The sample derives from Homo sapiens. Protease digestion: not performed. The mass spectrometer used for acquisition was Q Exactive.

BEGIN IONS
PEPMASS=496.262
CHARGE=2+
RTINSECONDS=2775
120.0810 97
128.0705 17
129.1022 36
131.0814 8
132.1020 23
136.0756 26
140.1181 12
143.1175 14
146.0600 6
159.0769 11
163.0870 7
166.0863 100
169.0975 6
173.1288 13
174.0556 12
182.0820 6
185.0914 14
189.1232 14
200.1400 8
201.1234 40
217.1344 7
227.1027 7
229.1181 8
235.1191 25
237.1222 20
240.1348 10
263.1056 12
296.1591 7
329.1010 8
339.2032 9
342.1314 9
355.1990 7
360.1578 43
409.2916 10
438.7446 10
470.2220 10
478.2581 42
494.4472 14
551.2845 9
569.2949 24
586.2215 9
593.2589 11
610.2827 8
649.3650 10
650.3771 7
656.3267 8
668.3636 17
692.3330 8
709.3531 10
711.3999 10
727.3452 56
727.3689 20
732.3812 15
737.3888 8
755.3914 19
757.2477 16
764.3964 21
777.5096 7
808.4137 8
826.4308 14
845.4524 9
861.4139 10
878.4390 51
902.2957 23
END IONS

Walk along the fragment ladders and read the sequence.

Taking the precursor at m/z 496.262 with its charge of 2+, we get a neutral mass of 990.509 Da.

y series, read from the C-terminus, starting from water plus a proton (19.018):
y1 166.0863: +147.0685 = F
y2 237.1222: +71.0359 = A
y? 650.3771: +413.2549 = an unassigned stretch
Intact peptide (MH+) less the final y ion: 341.14 = an unassigned stretch

In the b series, reading runs from the N-terminus and begins at a proton (1.007):
b? 342.1314: +341.1241 = an unassigned stretch
b? 470.2220: +128.0906 = K
b? 569.2949: +99.0729 = V
b? 668.3636: +99.0687 = V
b? 755.3914: +87.0278 = S
b? 826.4308: +71.0394 = A
From the last b ion to the whole peptide (MH+ - H2O): 147.08 = F

Sequence with mass gaps: <341.1241>KVVSAF.

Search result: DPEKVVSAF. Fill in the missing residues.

The gap of 341.1241 is DPE, calculated 341.122.
The whole peptide comes to 990.502 Da, against 990.509 measured.

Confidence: confident, 99%
Annotation: 166.0863 = y1, 120.0810 = Imm-F, 569.2949 = b5, 237.1222 = y2, 755.3914 = b7, 668.3636 = b6, 826.4308 = b8, 185.0914 = a2, 438.7446 = y8++, 470.2220 = b4, 342.1314 = b3, 551.2845 = b5-H2O, 737.3888 = b7-H2O, 808.4137 = b8-H2O, 355.1990 = int PEK, 227.1027 = b4-NH3++, 650.3771 = y6